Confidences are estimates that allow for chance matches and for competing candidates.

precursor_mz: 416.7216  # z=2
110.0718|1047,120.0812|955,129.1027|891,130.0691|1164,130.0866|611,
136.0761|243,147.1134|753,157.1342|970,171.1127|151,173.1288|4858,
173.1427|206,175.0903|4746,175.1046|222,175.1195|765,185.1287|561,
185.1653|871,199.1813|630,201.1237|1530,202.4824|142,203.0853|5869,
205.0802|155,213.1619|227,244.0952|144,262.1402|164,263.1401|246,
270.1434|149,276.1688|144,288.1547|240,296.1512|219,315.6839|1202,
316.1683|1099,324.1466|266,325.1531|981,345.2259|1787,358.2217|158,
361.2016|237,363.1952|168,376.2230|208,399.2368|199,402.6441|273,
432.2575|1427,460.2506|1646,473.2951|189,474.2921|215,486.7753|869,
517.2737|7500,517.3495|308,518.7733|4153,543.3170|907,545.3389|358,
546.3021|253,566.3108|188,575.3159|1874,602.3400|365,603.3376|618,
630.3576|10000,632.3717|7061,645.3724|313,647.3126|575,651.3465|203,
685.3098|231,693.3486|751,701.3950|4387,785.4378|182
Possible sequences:
  MALGN[Deamidated]GLR [almost certain]
Mods: deamidation on N5
Matched intensity: 51%
Bonds covered: 6 of 7
Source protein: Long-chain fatty acid transport protein 4 (SLC27A4, Q6P1M0)
Residues: 357-364
Taxon: Homo sapiens
Measured neutral mass: 831.429 Da
Order not shown by the fragments: G6-L7
Fragment ions:
157.13	AL-CO internal
171.11	LG internal
175.09	a2
175.12	y1
185.13	AL internal
203.09	b2
315.68	y6²⁺
316.17	b3
345.23	y3
460.25	y4
517.27	y5
630.36	y6
701.40	y7

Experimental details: Source organism: Homo sapiens. Digest: trypsin. The fragments were produced by HCD.